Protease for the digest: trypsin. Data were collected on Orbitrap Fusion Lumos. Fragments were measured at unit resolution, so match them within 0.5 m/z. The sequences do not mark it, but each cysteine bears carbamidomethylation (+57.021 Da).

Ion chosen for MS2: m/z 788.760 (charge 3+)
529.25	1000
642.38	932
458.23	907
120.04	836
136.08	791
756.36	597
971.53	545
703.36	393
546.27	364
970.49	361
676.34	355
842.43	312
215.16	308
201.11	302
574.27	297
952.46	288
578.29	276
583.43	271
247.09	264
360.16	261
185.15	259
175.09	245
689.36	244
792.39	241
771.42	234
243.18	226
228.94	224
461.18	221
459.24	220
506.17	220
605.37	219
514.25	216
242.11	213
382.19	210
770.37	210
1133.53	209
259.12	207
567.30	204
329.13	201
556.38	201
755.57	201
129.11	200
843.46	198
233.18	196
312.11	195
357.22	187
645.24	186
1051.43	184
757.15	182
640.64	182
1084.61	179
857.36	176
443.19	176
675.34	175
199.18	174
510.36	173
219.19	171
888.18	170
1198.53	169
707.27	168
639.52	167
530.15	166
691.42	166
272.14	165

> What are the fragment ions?
529.25 (y4), 642.38 (y5), 458.23 (y3), 120.04 (imm. F), 136.08 (imm. Y), 971.53 (y8), 703.36 (b6), 546.27 (a5), 970.49 (b9), 842.43 (y7), 574.27 (b5), 952.46 (y16^2 or b9-H2O), 247.09 (b2), 360.16 (b3), 175.09 (y1), 461.18 (b4), 459.24 (y3+i), 1133.53 (b10), 567.30 (b10^2), 556.38 (b5-H2O), 755.57 (y6), 843.46 (y7+i), 1084.61 (y9), 857.36 (b8), 443.19 (b4-H2O), 675.34 (a6), 530.15 (y4+i)

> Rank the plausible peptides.
M[Oxidation]VLTIEPGIYFIESLLAPWR - very strong, 99%

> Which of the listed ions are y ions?
y1, y3, y4, y5, y6, y7, y8 and y9.

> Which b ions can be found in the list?
b2, b3, b4, b5, b6, b8, b9 and b10.

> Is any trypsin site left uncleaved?
No.